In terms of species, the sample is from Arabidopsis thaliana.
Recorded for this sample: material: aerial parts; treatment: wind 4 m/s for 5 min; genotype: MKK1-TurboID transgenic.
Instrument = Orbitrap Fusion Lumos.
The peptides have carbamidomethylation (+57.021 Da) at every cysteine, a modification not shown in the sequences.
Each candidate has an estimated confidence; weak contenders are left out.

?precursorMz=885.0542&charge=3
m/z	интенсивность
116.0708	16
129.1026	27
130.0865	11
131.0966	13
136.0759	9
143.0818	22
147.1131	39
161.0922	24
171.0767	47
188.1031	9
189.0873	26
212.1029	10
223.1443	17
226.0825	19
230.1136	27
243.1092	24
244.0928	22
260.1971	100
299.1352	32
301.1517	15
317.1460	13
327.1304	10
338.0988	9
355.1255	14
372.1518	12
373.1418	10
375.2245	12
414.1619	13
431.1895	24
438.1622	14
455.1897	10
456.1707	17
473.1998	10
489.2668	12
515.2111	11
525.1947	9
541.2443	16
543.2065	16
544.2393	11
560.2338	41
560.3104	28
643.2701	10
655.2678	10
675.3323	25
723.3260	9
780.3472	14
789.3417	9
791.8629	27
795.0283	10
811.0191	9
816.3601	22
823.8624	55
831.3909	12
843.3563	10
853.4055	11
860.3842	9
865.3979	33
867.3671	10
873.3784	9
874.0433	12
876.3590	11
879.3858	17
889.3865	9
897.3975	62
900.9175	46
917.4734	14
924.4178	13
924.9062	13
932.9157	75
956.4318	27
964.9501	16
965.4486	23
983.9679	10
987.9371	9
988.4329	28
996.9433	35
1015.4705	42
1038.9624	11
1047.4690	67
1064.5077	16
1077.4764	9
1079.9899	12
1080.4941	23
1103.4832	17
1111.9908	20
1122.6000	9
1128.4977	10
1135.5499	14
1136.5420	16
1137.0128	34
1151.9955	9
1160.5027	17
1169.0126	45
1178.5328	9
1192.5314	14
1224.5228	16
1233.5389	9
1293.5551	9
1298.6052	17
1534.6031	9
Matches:
* STQNETQAFSNM[Oxidation]YAM[Oxidation]NKDANDIK, confident
Mods: oxidation on M12 and oxidation on M15; Molecular formula: C108H169N31O43S2; Intensity explained: 70%; Bond coverage: 20 of 22
Marked peaks:
| m/z | ion |
|---|---|
| 260.1971 | y2 |
| 932.9157 | y16++ |
| 897.3975 | y15++ |
| 823.8624 | y14++ |
| 171.0767 | b2-H2O |
| 900.9175 | y16-CH4SO++ |
| 1169.0126 | y20++ |
| 560.2338 | b5 |
| 147.1131 | y1 |
| 996.9433 | y17++ |
| 1137.0128 | y20-CH4SO++ |
| 865.3979 | y15-CH4SO++ |
| 299.1352 | b3-H2O |
| 560.3104 | y5 |
| 988.4329 | y17-NH3++ |
| 791.8629 | y14-CH4SO++ |
| 129.1026 | y1-H2O |
| 230.1136 | TQ internal |
| 189.0873 | b2 |
| 675.3323 | y6 |
| 243.1092 | QN internal |
| 431.1895 | b4 |
| 161.0922 | a2 |
| 1080.4941 | y19-CH4SO++ M+1 |
| 965.4486 | y17-CH4SO++ M+1 |
| 244.0928 | NE internal |
| 1111.9908 | y19++ |
| 226.0825 | NE-H2O internal |
| 1160.5027 | y20-NH3++ |
| 1103.4832 | y19-NH3++ |
| 879.3858 | precursor-NH3+++ |
| 1298.6052 | y11 |
| 964.9501 | y17-CH4SO++ |
| 1064.5077 | y9 |
| 543.2065 | b5-NH3 |
| 1224.5228 | y21-NH3++ |
| 1136.5420 | y10 M+1 |
| 301.1517 | TQA internal |
| 917.4734 | y8 |
| 780.3472 | y13++ |
| 1135.5499 | y10 |
| 414.1619 | b4-NH3 |
| 317.1460 | b3 |
| 1079.9899 | y19-CH4SO++ |
| 375.2245 | y3 |
| 372.1518 | QNE internal |
| 489.2668 | y4 |
| 130.0865 | y1-NH3 |
| 1038.9624 | y18-NH3++ |
| 473.1998 | TQNE internal |
| 643.2701 | b6-H2O |
| 212.1029 | TQ-H2O internal |
| 843.3563 | b8-NH3 |
| 136.0759 | Imm-Y |
| 789.3417 | b7 |
| 987.9371 | y17-H2O++ |
| 723.3260 | y12++ |
| 860.3842 | b8 |